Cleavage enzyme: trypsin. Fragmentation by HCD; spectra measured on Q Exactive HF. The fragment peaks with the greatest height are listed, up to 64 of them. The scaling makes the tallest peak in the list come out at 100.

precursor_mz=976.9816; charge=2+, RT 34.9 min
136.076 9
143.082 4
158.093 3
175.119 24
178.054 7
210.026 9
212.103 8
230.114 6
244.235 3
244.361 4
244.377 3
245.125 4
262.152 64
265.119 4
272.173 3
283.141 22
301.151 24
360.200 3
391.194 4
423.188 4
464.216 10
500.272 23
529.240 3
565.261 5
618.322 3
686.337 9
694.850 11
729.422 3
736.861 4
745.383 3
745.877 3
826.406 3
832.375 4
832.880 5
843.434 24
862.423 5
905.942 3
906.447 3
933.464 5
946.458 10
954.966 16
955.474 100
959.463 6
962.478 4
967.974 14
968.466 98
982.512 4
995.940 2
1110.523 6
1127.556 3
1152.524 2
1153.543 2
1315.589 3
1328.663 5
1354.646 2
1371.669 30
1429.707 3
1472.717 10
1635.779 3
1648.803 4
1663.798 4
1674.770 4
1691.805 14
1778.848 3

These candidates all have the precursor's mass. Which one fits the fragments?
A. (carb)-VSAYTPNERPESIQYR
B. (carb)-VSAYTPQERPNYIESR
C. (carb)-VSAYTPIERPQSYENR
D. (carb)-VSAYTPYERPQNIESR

The answer is D. Tally of matched b and y ions: 11 for A, 14 for B, 11 for C and 17 for D.

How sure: 0.90
Matched peaks: y1 175.119 | y2 262.152 | y3 391.194 | y5 618.322 | y7 843.434 | y8^2 500.272 | y11^2 694.850 | y14^2 862.423 | y15^2 905.942 | b1 143.082 | b2 230.114 | b3 301.151 | b4 464.216 | b5 565.261 | b9 1110.523 | b14 1691.805 | b15 1778.848 | y1-NH3 158.093 | y2-NH3 245.125 | y7-NH3 826.406 | y8-NH3 982.512 | y11-NH3 1371.669 | y11-NH3^2 686.337 | y12-NH3 1472.717 | y12-NH3^2 736.861 | y13-NH3 1635.779 | b2-H2O 212.103 | b3-H2O 283.141 | b14-NH3 1674.770 | prec-H2O^2 967.974 | prec-NH3^2 968.466 | int(YT) 265.119 | int(SAYT) 423.188 | immonium Y 136.076 | y15^2 M+1 906.447